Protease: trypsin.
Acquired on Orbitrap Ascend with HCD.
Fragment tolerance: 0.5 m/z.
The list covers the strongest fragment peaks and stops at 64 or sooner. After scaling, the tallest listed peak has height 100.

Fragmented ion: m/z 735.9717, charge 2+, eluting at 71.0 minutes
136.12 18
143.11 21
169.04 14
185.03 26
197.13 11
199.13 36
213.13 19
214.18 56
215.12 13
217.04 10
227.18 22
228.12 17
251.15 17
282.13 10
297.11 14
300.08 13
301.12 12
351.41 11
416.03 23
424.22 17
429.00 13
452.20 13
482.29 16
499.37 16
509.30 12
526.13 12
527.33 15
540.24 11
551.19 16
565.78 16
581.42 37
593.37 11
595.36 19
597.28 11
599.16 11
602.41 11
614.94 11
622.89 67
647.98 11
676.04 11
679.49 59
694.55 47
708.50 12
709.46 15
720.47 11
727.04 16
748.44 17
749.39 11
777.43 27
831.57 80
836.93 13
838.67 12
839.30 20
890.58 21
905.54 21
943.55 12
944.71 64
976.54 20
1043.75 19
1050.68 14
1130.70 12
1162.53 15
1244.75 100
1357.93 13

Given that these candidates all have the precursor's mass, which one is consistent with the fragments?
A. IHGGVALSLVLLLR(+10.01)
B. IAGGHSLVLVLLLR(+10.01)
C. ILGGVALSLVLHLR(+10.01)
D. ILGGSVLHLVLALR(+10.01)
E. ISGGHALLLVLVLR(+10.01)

D, i.e. ILGGSVLHLVLALR(+10.01).

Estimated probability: 0.99
Fragment assignments:
y1+ 185.03
a2+ 199.13
b2+ 227.18
y4+ 482.29
a6+ 499.37
b6-H2O+ 509.30
b6+ 527.33
y5+ 581.42
y12++ 622.89
y13++ 679.49
y6+ 694.55
parent-H2O++ 727.04
b8+ 777.43
y7+ 831.57
b9+ 890.58
y8+ 944.71
y9+ 1043.75
y10+ 1130.70
y12+ 1244.75
y13+ 1357.93